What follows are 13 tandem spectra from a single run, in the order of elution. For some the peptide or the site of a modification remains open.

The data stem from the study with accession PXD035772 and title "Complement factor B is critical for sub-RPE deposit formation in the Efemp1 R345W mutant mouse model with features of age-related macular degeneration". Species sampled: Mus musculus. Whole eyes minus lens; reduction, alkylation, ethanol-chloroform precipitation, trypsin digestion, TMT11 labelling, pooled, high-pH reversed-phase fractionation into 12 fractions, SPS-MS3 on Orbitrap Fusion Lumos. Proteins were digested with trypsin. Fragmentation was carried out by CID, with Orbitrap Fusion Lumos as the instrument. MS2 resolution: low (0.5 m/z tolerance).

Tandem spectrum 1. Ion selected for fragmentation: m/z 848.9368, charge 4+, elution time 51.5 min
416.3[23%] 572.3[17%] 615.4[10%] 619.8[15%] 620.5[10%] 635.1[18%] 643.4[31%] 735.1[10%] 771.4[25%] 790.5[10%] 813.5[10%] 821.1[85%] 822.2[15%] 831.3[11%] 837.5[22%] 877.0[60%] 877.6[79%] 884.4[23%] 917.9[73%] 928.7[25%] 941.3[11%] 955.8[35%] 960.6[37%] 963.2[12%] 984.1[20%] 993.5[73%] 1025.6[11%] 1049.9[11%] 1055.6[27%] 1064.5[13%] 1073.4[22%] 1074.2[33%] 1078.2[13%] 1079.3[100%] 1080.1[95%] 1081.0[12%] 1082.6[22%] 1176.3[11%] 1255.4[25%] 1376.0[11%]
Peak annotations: 1025.6 = y11, 1082.6 = y12, 619.8 = y13^2, 877.0 = y19^2, 963.2 = y21^2, 1255.4 = y25^2, 837.5 = y25^3, 1376.0 = y28^2, 917.9 = y28^3, 941.3 = y29^3, 960.6 = y30^3, 572.3 = b4, 643.4 = b5, 813.5 = b7, 884.4 = b8, 735.1 = b12^2, 821.1 = b14^2, 928.7 = b17^2, 1078.2 = b20^2, 771.4 = b21^3, 790.5 = b22^3, 955.8 = b28^3, 1049.9 = b31^3, 1064.5 = y12-H2O, 615.4 = a5, 416.3 = b2 or y4, 993.5 = y31^3 or b29^3
Possible peptides:
#1 (tmt)-GEVGAP(ox)GAP(ox)GGK(tmt)GDSGAP(ox)GERGPP(ox)GTAGIP(ox)GAR (70%)

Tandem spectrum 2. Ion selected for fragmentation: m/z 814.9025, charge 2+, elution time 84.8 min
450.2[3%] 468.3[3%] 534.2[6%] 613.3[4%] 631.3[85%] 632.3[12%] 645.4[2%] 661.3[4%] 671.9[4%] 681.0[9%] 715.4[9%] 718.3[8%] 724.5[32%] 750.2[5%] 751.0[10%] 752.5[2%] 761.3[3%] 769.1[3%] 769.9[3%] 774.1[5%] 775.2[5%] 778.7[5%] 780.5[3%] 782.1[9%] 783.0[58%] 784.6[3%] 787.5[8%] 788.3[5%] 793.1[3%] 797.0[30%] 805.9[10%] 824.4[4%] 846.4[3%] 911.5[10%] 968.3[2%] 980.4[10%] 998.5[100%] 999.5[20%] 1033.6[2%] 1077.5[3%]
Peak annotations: 534.2 = y5, 631.3 = y6, 718.3 = y7, 968.3 = y9, 661.3 = b5, 824.4 = b6, 911.5 = b7, 998.5 = b8, 613.3 = y6-H2O, 980.4 = b8-H2O, 1077.5 = b9-H2O, 805.9 = precursor-H2O^2, 632.3 = y6 iso1, 999.5 = b8 iso1
Possible peptides:
#1 (tmt)-TTAGTYSSPPPASY (90%)
Share of listed intensity explained: 55%
Protein: TOM1-like protein 2 (Tom1l2, Q5SRX1)
Taxon: Mus musculus
Cleavage: one end was not made by the enzyme
Order taken from the database: T1-T5, P10-Y14

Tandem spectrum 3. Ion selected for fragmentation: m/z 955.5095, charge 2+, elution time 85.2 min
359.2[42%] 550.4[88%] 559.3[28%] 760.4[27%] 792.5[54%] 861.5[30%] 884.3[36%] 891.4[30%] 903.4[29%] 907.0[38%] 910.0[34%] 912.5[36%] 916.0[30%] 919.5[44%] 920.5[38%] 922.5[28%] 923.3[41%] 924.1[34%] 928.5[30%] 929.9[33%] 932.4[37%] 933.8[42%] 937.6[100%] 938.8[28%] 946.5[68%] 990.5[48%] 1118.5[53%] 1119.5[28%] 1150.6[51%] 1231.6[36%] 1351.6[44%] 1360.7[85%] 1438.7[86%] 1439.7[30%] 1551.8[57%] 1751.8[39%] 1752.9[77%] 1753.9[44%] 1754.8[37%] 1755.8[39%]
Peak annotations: 550.4 = y3, 792.5 = y5, 920.5 = y6, 1150.6 = y8, 1351.6 = y10, 1438.7 = y11, 1551.8 = y12, 359.2 = b1, 559.3 = b3, 760.4 = b5, 861.5 = b6, 990.5 = b7, 1118.5 = b8, 1231.6 = b9, 1360.7 = b10, 903.4 = y6-NH3, 946.5 = precursor-H2O^2, 1119.5 = b8 iso1, 1439.7 = y11 iso1
Possible peptides:
#1 (tmt)-EISSNTEQLQ(deam)SSK(tmt) (99%)
Share of listed intensity explained: 52%
Protein: Keratin, type I cytoskeletal 12 (Krt12, Q64291)
Taxon: Mus musculus
Order taken from the database: S4-N5, S11-K13

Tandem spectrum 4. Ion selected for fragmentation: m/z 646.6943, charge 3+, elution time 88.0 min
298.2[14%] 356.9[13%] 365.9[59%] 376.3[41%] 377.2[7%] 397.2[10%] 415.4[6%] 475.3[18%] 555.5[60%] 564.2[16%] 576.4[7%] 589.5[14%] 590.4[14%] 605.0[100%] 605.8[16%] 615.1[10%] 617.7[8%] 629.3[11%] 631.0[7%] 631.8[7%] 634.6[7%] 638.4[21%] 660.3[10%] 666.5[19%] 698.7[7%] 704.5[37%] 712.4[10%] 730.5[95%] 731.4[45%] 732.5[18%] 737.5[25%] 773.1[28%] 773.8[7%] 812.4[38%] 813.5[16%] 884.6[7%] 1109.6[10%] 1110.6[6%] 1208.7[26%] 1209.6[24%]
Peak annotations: 376.3 = y1, 475.3 = y2, 576.4 = y3, 730.5 = y5, 365.9 = y5^2, 564.2 = y9^2, 812.4 = b7, 1109.6 = b10, 555.5 = b10^2, 1208.7 = b11, 605.0 = b11^2, 712.4 = y5-H2O, 397.2 = b2-H2O, 773.1 = b15-H2O^2, 377.2 = y1 iso1, 731.4 = y5 iso1, 813.5 = b7 iso1, 1110.6 = b10 iso1, 1209.6 = b11 iso1
Possible peptides:
#1 (tmt)-NAGGPGEPAEVPGTVK(tmt) (90%)
Share of listed intensity explained: 69%
Protein: Titin (Ttn, A2ASS6)
Taxon: Mus musculus
Cleavage: one end was not made by the enzyme
Order taken from the database: N1-E7, P8-E10, P12-G13

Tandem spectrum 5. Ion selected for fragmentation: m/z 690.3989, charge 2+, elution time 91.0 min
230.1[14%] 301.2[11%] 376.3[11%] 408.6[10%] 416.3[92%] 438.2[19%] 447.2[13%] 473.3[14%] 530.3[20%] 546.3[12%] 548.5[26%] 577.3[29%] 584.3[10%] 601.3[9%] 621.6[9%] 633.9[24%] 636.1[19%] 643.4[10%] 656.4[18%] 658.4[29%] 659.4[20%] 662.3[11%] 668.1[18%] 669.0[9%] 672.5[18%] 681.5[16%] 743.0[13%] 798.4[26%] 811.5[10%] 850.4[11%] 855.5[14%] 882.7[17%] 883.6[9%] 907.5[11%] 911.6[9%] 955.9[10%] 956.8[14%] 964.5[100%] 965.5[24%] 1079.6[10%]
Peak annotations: 376.3 = y1, 530.3 = y3, 643.4 = y4, 964.5 = y7, 1079.6 = y8, 301.2 = b1, 416.3 = b2, 850.4 = b6, 473.3 = y2 or b3, 907.5 = y6 or b7, 681.5 = precursor-H2O^2, 965.5 = y7 iso1
Possible peptides:
#1 (tmt)-AN(deam)GYTLGPK(tmt) (98%)
Share of listed intensity explained: 43%
Protein: Nebulin (Neb, A0A571BF58)
Taxon: Mus musculus
Order taken from the database: G3-T5, G7-P8

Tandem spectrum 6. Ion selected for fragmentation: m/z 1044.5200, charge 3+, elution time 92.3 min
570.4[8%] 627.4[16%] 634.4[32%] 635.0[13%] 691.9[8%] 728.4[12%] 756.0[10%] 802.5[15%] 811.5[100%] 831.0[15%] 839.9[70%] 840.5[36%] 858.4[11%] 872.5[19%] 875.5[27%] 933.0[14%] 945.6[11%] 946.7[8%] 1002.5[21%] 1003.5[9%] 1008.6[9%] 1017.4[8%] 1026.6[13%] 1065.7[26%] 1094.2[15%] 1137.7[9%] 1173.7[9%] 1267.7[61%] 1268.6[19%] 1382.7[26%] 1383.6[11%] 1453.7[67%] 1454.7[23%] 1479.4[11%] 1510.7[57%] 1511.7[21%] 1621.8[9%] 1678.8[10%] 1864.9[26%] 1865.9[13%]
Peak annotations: 570.4 = y5, 627.4 = y6, 728.4 = y7, 872.5 = y9, 1267.7 = y13, 634.4 = y13^2, 1621.8 = y17, 811.5 = y17^2, 1678.8 = y18, 839.9 = y18^2, 875.5 = y19^2, 1017.4 = y22^2, 1065.7 = y23^2, 1094.2 = y24^2, 1137.7 = y25^2, 858.4 = b8, 945.6 = b9, 1002.5 = b10, 1382.7 = b14, 691.9 = b14^2, 1453.7 = b15, 1510.7 = b16, 756.0 = b16^2, 1864.9 = b20, 933.0 = b20^2, 1479.4 = b32^2, 802.5 = y17-H2O^2, 831.0 = y18-H2O^2, 946.7 = b9 iso1, 1003.5 = b10 iso1, 1268.6 = y13 iso1, 1383.6 = b14 iso1, 1454.7 = b15 iso1, 1511.7 = b16 iso1, 1865.9 = b20 iso1
Possible peptides:
#1 (tmt)-GPTGSAGTSGPP(ox)GLAGPP(ox)GSP(ox)GPQGSTGPQGIR (35%)

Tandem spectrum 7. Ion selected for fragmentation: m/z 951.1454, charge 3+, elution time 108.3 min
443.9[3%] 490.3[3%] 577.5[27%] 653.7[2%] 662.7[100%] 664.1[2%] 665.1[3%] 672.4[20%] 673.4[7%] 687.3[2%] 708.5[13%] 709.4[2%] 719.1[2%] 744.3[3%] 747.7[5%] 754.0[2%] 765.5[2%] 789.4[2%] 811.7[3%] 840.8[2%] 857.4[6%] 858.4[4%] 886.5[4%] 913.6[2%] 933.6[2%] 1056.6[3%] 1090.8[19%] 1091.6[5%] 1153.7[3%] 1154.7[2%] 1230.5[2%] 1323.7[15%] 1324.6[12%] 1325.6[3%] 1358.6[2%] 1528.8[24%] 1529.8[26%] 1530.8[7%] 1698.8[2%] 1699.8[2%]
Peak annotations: 490.3 = y3, 789.4 = y6, 886.5 = y7, 443.9 = y7^2, 1056.6 = y9, 1153.7 = y10, 577.5 = y10^2, 1323.7 = y12, 662.7 = y12^2, 747.7 = y14^2, 811.7 = y15^2, 913.6 = y17^2, 1090.8 = y21^2, 672.4 = b5, 1230.5 = b11, 1358.6 = b12, 708.5 = b13^2, 1528.8 = b14, 1698.8 = b16, 673.4 = b5 iso1, 1324.6 = y12 iso1, 1529.8 = b14 iso1, 1699.8 = b16 iso1
Possible peptides:
#1 (tmt)-GEQGAP(ox)GPSGFQGLP(ox)GPP(ox)GPP(ox)GEGGK(tmt) (35%)

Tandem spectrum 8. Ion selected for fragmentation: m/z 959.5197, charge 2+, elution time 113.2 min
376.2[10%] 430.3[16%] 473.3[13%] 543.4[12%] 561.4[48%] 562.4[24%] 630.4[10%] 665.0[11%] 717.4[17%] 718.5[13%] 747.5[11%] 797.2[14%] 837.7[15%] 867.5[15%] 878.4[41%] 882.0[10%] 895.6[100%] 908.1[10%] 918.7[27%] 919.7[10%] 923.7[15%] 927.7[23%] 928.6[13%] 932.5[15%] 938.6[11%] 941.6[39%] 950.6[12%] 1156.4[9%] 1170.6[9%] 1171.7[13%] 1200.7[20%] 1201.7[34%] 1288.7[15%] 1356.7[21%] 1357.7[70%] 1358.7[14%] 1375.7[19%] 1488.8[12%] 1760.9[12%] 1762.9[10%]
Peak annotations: 376.2 = y1, 561.4 = y3, 747.5 = y5, 1200.7 = y9, 430.3 = b2, 543.4 = b3, 630.4 = b4, 717.4 = b5, 927.7 = b7, 1170.6 = b9, 1356.7 = b11, 1357.7 = y11-NH3, 562.4 = y3 iso1, 928.6 = b7 iso1, 1358.7 = y11-NH3 iso1
Possible peptides:
#1 (tmt)-AELSSPLNEADGQK(tmt) isolated at M+1 (90%)
#2 (tmt)-AELSSPLN(deam)EADGQK(tmt) (5%)
A deamidated peptide is hard to tell from a heavier isotope of the unmodified one.
Share of listed intensity explained: 39%
Protein: BBSome complex member BBS2 (Bbs2, Q9CWF6)
Taxon: Mus musculus
Order taken from the database: A1-E2, P6-L7, N8-E9, A10-D11, G12-Q13

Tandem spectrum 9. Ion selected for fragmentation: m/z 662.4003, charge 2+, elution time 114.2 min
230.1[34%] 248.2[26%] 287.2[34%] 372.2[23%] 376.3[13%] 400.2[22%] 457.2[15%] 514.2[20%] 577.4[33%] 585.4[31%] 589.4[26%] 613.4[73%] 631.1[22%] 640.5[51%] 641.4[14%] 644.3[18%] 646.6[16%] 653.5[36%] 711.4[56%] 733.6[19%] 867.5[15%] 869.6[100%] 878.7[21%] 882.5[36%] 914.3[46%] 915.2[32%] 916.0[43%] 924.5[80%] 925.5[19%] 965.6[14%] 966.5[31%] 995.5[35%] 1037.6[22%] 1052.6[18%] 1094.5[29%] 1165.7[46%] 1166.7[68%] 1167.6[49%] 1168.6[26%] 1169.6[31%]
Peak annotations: 711.4 = y7, 867.5 = y9, 924.5 = y10, 1037.6 = y11, 287.2 = b1, 400.2 = b2, 457.2 = b3, 514.2 = b4, 613.4 = b5, 882.5 = b8, 995.5 = b9, 1052.6 = b10, 372.2 = a2, 585.4 = a5, 653.5 = precursor-H2O^2, 925.5 = y10 iso1
Possible peptides:
#1 (tmt)-GIGGVP(ox)GVLGPR (70%)

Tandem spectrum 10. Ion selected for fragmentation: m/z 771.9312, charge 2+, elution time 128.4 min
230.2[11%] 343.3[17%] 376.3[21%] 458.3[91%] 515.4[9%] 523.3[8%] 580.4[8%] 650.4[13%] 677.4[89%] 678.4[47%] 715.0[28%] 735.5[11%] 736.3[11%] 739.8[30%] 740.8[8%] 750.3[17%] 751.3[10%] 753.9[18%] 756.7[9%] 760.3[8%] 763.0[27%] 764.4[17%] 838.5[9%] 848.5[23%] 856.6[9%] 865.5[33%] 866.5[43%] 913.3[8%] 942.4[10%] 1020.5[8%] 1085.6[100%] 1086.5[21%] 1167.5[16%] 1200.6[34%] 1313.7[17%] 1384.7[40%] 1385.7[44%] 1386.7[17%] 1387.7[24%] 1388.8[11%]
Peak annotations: 376.3 = y1, 523.3 = y2, 580.4 = y3, 677.4 = y4, 764.4 = y5, 865.5 = y6, 1085.6 = y8, 1200.6 = y9, 343.3 = b1, 458.3 = b2, 515.4 = b3, 866.5 = b6, 1020.5 = b8, 1167.5 = b9, 650.4 = a4, 838.5 = a6, 848.5 = b6-H2O or y6-NH3, 763.0 = precursor-H2O^2, 1086.5 = y8 iso1
Possible peptides:
#1 (tmt)-LDGYTSPGFK(tmt) (99%)
Share of listed intensity explained: 60%
Protein: Collagen alpha-1(XII) chain (Col12a1, Q60847)
Taxon: Mus musculus
Cleavage: one end was not made by the enzyme
Order taken from the database: none

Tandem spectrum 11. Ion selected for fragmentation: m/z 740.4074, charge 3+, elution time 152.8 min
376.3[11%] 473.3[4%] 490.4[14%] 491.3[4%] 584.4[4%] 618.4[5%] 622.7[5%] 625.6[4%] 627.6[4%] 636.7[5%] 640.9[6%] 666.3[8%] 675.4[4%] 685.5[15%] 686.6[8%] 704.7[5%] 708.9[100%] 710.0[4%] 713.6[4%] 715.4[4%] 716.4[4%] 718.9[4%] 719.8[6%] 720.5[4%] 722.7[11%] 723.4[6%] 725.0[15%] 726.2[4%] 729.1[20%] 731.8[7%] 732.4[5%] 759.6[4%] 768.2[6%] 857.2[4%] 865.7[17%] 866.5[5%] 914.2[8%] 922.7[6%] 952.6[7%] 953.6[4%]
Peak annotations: 376.3 = y1, 490.4 = y2, 618.4 = y3, 732.4 = y4, 584.4 = b3, 685.5 = b4, 952.6 = b7, 865.7 = b13^2, 473.3 = y2-NH3, 715.4 = y4-NH3, 491.3 = y2 iso1, 686.6 = b4 iso1, 953.6 = b7 iso1
Possible peptides:
#1 (tmt)-IIQTPGLW(kyn)ESENQNK(tmt) (85%)
Share of listed intensity explained: 28%
Protein: Ras-related protein Rab-18 (Rab18, P35293)
Taxon: Mus musculus
Order taken from the database: I1-Q3, P5-L7, W8-E11

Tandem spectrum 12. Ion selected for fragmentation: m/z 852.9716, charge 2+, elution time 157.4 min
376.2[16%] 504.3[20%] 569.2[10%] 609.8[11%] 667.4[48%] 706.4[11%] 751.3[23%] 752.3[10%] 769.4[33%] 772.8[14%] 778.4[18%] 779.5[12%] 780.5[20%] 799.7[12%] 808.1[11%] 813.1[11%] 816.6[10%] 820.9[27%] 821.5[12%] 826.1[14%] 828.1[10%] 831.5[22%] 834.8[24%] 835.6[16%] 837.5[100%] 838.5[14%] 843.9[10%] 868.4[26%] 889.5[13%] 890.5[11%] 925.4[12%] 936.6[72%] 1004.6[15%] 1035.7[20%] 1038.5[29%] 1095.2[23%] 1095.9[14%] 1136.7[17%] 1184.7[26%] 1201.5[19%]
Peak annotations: 376.2 = y1, 504.3 = y2, 667.4 = y3, 780.5 = y4, 837.5 = y5, 936.6 = y6, 1035.7 = y7, 1136.7 = y8, 569.2 = b5, 769.4 = b7, 868.4 = b8, 925.4 = b9, 1038.5 = b10, 1201.5 = b11, 751.3 = b7-H2O, 843.9 = precursor-H2O^2, 838.5 = y5 iso1
Possible peptides:
#1 DPLNETVVGLYQK(tmt) (99%)
Share of listed intensity explained: 59%
Order taken from the database: D1-E5

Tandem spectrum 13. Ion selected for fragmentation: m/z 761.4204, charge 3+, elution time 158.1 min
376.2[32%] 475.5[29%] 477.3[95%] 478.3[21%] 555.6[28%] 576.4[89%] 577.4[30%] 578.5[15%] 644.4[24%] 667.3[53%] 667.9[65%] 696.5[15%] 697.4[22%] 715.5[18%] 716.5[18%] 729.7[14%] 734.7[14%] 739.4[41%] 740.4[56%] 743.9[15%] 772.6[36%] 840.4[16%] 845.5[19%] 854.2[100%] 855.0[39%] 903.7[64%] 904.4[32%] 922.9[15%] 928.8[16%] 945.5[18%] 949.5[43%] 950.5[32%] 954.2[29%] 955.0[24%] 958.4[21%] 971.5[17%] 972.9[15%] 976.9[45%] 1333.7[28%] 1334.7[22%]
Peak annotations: 376.2 = y1, 477.3 = y2, 576.4 = y3, 739.4 = y4, 949.5 = y6, 475.5 = y6^2, 555.6 = y7^2, 644.4 = b4, 715.5 = b5, 958.4 = b7, 1333.7 = b10, 667.3 = b10^2, 772.6 = b12^2, 854.2 = b13^2, 903.7 = b14^2, 954.2 = b15^2, 697.4 = b5-H2O, 945.5 = b15-H2O^2 or b15-NH3^2, 478.3 = y2 iso1, 577.4 = y3 iso1, 950.5 = y6 iso1, 1334.7 = b10 iso1
Possible peptides:
#1 (tmt)-SITIAN(deam)QTNC(cam)PLYVTK(tmt) (55%)
#2 (tmt)-SITIANQ(deam)TNC(cam)PLYVTK(tmt) (20%)
#3 (tmt)-SITIANQTN(deam)C(cam)PLYVTK(tmt) (20%)
These differ only in where the modification sits.
Protein: Dihydropyrimidinase-related protein 2 (Dpysl2, O08553)
Taxon: Mus musculus